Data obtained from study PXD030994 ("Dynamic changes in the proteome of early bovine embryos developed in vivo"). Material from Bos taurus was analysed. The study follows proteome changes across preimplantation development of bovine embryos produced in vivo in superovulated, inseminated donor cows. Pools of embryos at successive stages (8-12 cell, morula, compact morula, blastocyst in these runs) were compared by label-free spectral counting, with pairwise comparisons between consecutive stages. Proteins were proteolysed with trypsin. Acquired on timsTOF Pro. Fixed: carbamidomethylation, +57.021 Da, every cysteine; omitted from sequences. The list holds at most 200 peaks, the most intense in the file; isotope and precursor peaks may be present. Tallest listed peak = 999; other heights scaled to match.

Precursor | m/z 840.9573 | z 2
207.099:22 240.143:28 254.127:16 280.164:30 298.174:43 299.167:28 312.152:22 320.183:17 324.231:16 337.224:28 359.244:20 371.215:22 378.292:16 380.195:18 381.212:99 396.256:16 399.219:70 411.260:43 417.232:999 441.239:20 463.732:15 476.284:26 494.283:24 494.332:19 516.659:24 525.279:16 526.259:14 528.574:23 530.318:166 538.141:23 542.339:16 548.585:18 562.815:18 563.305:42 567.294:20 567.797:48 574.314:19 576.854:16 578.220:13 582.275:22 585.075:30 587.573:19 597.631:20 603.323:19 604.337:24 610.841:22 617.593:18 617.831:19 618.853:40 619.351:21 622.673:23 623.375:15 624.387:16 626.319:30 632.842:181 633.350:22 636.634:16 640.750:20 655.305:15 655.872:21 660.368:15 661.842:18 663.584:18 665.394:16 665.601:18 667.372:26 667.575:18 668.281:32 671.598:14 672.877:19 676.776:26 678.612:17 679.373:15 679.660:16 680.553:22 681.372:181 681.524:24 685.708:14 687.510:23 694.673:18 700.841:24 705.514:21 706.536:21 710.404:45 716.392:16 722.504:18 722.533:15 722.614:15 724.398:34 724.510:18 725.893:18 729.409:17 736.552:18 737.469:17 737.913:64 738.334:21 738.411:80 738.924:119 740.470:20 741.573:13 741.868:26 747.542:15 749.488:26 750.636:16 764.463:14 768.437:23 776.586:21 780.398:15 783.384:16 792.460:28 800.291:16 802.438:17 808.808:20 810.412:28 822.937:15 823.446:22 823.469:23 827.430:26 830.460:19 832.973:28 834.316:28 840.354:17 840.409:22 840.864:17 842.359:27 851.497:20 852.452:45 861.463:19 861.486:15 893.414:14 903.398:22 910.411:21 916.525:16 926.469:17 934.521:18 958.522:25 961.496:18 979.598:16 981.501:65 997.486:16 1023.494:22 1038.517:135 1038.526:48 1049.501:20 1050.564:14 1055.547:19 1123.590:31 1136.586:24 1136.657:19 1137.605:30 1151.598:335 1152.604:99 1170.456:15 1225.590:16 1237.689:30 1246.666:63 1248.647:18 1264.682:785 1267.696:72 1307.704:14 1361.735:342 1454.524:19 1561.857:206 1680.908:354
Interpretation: KPTGGPSVQEGLLPIST
ID confidence: 0.99
Mods: none; Source protein: Major vault protein (MVP, Q3SYU9); Protein positions: 861-877; Organism: Bos taurus; Measured neutral mass: 1679.900 Da; Termini: one end was not made by the enzyme
Assignments: 207.099 y2, 320.183 y3, 417.232 y4, 530.318 y5, 441.239 b5, 724.398 b8, 852.452 b9, 981.501 b10, 1038.526 b11, 1151.598 b12, 1264.682 b13, 632.842 b13(2+), 1361.735 b14, 681.372 b14(2+), 737.913 b15(2+), 1561.857 b16, 399.219 y4-H2O, 567.294 b12-H2O(2+), 567.797 b12-NH3(2+), 1246.666 b13-H2O, 729.409 b15-NH3(2+), 1680.908 prec, 280.164 PIS-H2O internal, 298.174 PIS internal, 411.260 LPIS internal, 738.411 b15(2+) iso1, 1152.604 b12 iso1